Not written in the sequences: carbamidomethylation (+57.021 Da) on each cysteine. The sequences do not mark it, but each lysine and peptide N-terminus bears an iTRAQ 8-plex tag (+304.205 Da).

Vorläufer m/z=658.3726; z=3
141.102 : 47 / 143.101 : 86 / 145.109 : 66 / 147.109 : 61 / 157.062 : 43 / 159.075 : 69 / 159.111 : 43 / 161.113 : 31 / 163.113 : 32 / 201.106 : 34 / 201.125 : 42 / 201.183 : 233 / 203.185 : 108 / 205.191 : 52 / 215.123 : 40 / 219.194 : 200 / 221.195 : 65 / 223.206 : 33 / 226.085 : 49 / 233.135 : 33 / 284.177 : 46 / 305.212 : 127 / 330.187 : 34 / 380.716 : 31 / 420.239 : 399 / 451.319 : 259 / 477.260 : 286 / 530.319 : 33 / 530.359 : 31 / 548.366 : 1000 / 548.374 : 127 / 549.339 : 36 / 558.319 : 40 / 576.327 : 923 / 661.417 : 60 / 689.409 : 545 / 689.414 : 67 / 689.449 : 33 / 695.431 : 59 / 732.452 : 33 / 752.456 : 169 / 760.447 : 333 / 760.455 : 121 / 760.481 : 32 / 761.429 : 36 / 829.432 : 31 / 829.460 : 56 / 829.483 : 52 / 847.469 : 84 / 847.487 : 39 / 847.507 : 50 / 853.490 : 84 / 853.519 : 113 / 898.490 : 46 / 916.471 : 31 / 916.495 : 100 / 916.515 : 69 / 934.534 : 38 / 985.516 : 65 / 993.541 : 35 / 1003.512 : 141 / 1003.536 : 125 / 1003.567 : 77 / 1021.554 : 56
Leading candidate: N(deam)GVIASSSVTGFPK
Confidence in the match: 0.99
Also possible: none close
PTMs: deamidation on N1
Molecular formula: C74[13C]14H145N21[15N]2O27
Precursor error: -6.6 ppm
Matched intensity: 47%
Bonds covered: 12 of 13
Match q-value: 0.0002
Species: Arachis hypogaea
Precursor neutral mass: 1972.096 Da
Order not shown by the fragments: none
Fragment assignments:
ion	m/z
internal-AS	159.08
internal-VT	201.13
intact tag	305.21
b1	420.24
y1	451.32
b2	477.26
y2-H2O	530.36
y2	548.37
b3-H2O	558.32
b3	576.33
a4	661.42
b4	689.41
y3	695.43
a5	732.45
y4	752.46
b5	760.45
b6-H2O	829.48
b6	847.49
y5	853.52
b7-H2O	916.50
b8-H2O	1003.54
b8	1021.55

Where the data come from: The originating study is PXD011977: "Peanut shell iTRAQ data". Sample species: Arachis hypogaea. Experimental condition: run type: fraction series; material: shell; extract: high-pH reversed-phase peptide fraction; itraq channels: mixed treatment conditions. Proteins were proteolysed with trypsin. MS used: TripleTOF 5600.